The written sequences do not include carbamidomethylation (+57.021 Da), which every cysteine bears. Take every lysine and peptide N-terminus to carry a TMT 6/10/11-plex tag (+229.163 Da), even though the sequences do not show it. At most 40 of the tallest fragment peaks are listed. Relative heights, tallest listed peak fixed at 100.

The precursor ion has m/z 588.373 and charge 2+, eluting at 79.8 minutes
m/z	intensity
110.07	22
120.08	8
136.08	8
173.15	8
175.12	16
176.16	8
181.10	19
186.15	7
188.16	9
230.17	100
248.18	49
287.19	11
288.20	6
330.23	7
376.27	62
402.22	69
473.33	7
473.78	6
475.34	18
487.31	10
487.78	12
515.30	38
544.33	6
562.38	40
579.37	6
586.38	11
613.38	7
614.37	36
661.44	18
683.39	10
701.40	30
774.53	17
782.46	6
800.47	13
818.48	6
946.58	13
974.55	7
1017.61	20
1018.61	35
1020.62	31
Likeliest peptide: GDLVSVK [0.99]
Modifications: only the fixed ones
Calculated monoisotopic mass: 1174.7327 Da
Explained intensity: 61%
Backbone bonds with an ion: 6 of 6
Protein: Large ribosomal subunit protein bL9m (Mrpl9, Q99N94)
Residues: 106-112
Observed mass: 1174.731 Da
Matched peaks:
ion	m/z
y1	376.27
y2	475.34
y3	562.38
y4	661.44
y5	774.53
b1	287.19
b2	402.22
b3	515.30
b4	614.37
b5	701.40
b6	800.47
b5-H2O	683.39
b6-H2O	782.46
a3	487.31
a4	586.38
p-H2O++	579.37
tag ion	230.17

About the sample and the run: The biological source of the sample is Mus musculus. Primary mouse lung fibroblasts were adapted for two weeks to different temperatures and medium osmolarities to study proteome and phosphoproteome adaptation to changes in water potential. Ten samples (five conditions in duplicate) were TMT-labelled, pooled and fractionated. Experimental condition: material: primary lung fibroblasts; tmt channels: control, hypoosmotic, hyperosmotic, low temperature, high temperature (duplicates) mixed in one run. Digestion protease: trypsin. MS/MS on Q Exactive, fragmentation by HCD.